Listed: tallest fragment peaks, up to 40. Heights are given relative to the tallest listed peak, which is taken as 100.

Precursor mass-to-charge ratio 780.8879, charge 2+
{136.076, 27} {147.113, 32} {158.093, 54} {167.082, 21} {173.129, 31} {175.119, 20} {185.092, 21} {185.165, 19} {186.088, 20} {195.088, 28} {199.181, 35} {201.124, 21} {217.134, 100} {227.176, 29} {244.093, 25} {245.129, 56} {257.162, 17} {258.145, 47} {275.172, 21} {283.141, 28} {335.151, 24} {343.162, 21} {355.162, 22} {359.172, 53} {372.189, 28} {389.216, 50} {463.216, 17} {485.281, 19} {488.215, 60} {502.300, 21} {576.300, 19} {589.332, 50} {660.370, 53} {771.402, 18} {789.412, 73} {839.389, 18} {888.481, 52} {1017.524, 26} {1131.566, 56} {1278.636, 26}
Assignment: NAPFNEVEASLNQK
Estimated probability: 0.99
Other contenders: none
Modified residues: none
Calculated monoisotopic mass: 1559.7580 Da
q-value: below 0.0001
Source protein: Lipoprotein (HMPREF0397_1581, D5REE6)
Protein positions: 22-35
Precursor neutral mass: 1559.761 Da
Residues whose order the peaks leave open: N1-A2
Marked peaks:
  217.134 int(PF-CO)
  789.412 y7
  488.215 int(PFNE)
  245.129 int(PF)
  1131.566 y10
  158.093 a2
  359.172 int(PFN)
  660.370 y6
  888.481 y8
  589.332 y5
  389.216 y3
  258.145 y2-NH3
  147.113 y1
  173.129 int(SL-CO)
  372.189 y3-NH3
  283.141 b3
  1017.524 y9
  1278.636 y11
  244.093 int(NE)
  502.300 y4
  275.172 y2
  343.162 int(NEV)
  201.124 int(SL)
  186.088 b2
  771.402 y7-H2O
  257.162 y2-H2O

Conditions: This sample is of Fusobacterium nucleatum subsp. nucleatum ATCC 23726 origin. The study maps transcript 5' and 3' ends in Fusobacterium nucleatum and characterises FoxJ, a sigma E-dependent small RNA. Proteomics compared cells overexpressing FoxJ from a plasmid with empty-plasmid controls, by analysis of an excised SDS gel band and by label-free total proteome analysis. Sample conditions: strain: ATCC 23726; material: cells; genome: NZ_CP028109.1. Enzyme used for proteolysis: trypsin. The mass spectrometer used was Orbitrap Fusion, with HCD as the fragmentation method.